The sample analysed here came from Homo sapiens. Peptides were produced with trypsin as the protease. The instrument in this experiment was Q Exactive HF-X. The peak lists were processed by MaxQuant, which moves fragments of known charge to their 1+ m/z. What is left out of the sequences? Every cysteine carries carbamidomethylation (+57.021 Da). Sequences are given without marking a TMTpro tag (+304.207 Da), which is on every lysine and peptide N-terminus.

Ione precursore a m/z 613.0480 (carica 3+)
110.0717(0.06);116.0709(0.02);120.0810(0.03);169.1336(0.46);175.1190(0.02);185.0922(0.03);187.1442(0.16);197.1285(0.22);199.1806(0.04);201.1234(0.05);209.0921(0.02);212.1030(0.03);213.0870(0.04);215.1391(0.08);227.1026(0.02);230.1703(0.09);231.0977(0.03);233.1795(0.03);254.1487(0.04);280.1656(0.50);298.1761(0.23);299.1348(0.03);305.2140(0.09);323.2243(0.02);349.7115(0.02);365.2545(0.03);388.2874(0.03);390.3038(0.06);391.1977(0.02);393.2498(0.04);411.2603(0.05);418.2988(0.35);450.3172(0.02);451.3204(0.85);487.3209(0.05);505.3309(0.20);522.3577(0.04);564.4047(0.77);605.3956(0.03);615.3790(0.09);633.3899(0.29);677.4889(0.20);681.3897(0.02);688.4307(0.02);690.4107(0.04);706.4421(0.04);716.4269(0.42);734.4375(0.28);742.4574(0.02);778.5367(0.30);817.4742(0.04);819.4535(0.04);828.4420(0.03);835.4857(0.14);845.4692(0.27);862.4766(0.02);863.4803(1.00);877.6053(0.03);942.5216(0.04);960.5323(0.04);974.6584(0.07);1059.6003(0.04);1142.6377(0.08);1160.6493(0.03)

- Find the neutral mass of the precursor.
  That works out to 1836.122 Da: (m/z − 1.00728) × 3.

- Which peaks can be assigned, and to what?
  [(451.3204, "y1+ +K"), (564.4047, "y2+ +I"), (677.4889, "y3+ +L"), (778.5367, "y4+ +T"), (877.6053, "y5+ +V"), (974.6584, "y6+ +P"), (418.2988, "b1+ +L"), (505.3309, "b2+ +S"), (633.3899, "b3+ +Q"), (734.4375, "b4+ +T"), (863.4803, "b5+ +E"), (960.5323, "b6+ +P"), (1059.6003, "b7+ +V"), (1160.6493, "b8+ +T"), (487.3209, "b2-H2O+"), (615.3790, "b3-H2O+"), (716.4269, "b4-H2O+"), (845.4692, "b5-H2O+"), (942.5216, "b6-H2O+"), (1142.6377, "b8-H2O+"), (390.3038, "a1+"), (605.3956, "a3+"), (706.4421, "a4+"), (835.4857, "a5+"), (169.1336, "int. PV-CO"), (187.1442, "int. TL-CO"), (197.1285, "int. PV"), (201.1234, "int. VT"), (209.0921, "int. EP-H2O"), (213.0870, "int. TE-H2O"), (215.1391, "int. TL"), (227.1026, "int. EP"), (231.0977, "int. TE"), (280.1656, "int. PVT-H2O"), (298.1761, "int. PVT"), (411.2603, "int. PVTL"), (305.2140, "whole tag")]

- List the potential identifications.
  LSQTEPVTLIK (near certain)

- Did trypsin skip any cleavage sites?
  It has none.

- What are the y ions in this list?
  y1, y2, y3, y4, y5 and y6.